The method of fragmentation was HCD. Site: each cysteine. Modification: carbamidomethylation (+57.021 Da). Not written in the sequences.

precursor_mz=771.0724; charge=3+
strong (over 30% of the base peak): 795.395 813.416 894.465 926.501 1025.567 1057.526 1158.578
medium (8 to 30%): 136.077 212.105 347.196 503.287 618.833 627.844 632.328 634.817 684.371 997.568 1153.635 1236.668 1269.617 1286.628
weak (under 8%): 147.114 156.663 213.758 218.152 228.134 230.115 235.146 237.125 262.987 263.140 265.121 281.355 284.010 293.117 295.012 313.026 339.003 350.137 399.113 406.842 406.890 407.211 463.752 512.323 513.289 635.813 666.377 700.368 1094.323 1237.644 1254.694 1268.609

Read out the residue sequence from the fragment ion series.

The precursor at m/z 771.0724 with charge 3+ has a neutral mass of 2310.195 Da.

Take water plus a proton (19.018) as the start and read the y series from the C-terminus:
y1 147.114: +128.096 = K
y2 218.152: +71.038 = A
y3 347.196: +129.044 = E
y 503.287: +156.091 = tentatively R, or G + V, order unknown
y 632.328: +129.041 = E
y 795.395: +163.067 = Y
y 894.465: +99.070 = V
y 1057.526: +163.061 = Y
y 1158.578: +101.052 = T
y 1286.628: +128.050 = Q
From the last y ion to the whole peptide (MH+): 1024.57 = an unread stretch

b-ion series, N-terminus onward, starting at 1.007 (a proton):
b 512.323: +511.316 = an unread stretch
b 684.371: +172.048 = tentatively D + G, order unknown
b 813.416: +129.045 = E
b 926.501: +113.085 = L/I
b 1025.567: +99.066 = V
b 1153.635: +128.068 = Q

Combined: (511.316 Da)(172.048 Da)ELVQTYVYE(156.091 Da)EAK. These steps give only the mass of each gap. Each L may be isoleucine.

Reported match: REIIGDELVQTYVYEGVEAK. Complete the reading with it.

REII accounts for the 511.316 gap (calc. 511.312).
GD accounts for the 172.048 gap (calc. 172.048).
GV accounts for the 156.091 gap (calc. 156.090).
Total: 2310.174 Da calculated, 2310.195 Da from the precursor.

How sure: 99%
Ions assigned: 926.501 is b(8); 813.416 is b(7); 894.465 is y(8); 795.395 is y(7); 1025.567 is b(9); 1158.578 is y(10); 1057.526 is y(9); 632.328 is y(6); 503.287 is y(5); 1286.628 is y(11); 684.371 is b(6); 136.077 is immonium Y; 627.844 is b(11)++; 212.105 is internal QT-H2O; 1236.668 is b(11)-H2O; 618.833 is b(11)-H2O++; 347.196 is y(3); 634.817 is y(11)-H2O++; 1153.635 is b(10); 1269.617 is y(11)-NH3; 463.752 is b(8)++; 1237.644 is b(11)-NH3; 218.152 is y(2); 512.323 is b(4); 700.368 is b(12)-H2O++; 407.211 is b(7)++; 513.289 is b(9)++; 237.125 is internal TY-CO; 235.146 is internal YV-CO; 263.140 is internal YV; 230.115 is internal QT; 350.137 is internal YEG; 147.114 is y(1); 265.121 is internal TY; 293.117 is internal YE; 228.134 is internal VQ